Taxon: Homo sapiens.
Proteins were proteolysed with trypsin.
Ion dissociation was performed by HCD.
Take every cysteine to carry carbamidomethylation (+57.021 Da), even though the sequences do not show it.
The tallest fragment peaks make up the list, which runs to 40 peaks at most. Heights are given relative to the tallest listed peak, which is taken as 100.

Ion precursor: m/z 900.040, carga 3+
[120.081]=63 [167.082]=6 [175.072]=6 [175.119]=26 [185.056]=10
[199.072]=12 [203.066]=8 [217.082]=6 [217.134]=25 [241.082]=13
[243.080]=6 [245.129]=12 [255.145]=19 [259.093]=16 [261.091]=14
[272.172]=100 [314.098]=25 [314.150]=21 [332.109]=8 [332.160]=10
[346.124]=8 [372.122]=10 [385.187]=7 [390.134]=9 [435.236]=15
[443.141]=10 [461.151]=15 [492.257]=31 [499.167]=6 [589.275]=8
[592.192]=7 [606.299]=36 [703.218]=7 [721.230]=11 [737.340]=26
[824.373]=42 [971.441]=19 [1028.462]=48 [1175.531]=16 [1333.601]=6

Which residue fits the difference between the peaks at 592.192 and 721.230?
Between the peaks lies a gap of 129.038, matching glutamate (E), for which the residue mass is 129.043.

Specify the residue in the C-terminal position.
Arginine (R).

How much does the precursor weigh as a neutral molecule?
First m/z − 1.00728, then × 3: 2697.098 Da.

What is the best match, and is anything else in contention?
DSEEMEIDGDPFSAFGFSMNGYPR
Probability: 0.99

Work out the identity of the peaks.
imm F = 120.08, a2 = 175.07, y1 = 175.12, b2-H2O = 185.06, int(SE-H2O) = 199.07, b2 = 203.07, int(SE) = 217.08, int(PF-CO) = 217.13, int(EE-H2O) = 241.08, int(EM-H2O) = 243.08, int(PF) = 245.13, y2-NH3 = 255.15, int(EE) = 259.09, int(EM) = 261.09, y2 = 272.17, b3-H2O = 314.10, int(PFS-H2O) = 314.15, b3 = 332.11, int(PFS) = 332.16, int(SEE) = 346.12, int(EEM-H2O) = 372.12, int(EEM) = 390.13, y3 = 435.24, b4-H2O = 443.14, b4 = 461.15, y4 = 492.26, y5-NH3 = 589.28, b5 = 592.19, y5 = 606.30, b6-H2O = 703.22, b6 = 721.23, y6 = 737.34, y7 = 824.37, y8 = 971.44, y9 = 1028.46, y10 = 1175.53, y12 = 1333.60

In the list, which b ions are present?
b2, b3, b4, b5 and b6.

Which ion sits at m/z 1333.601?
You are looking at y12 at m/z 1333.601, which corresponds to the last 12 residues (SAFGFSMNGYPR), charge 1+.

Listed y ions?
y1, y2, y3, y4, y5, y6, y7, y8, y9, y10 and y12.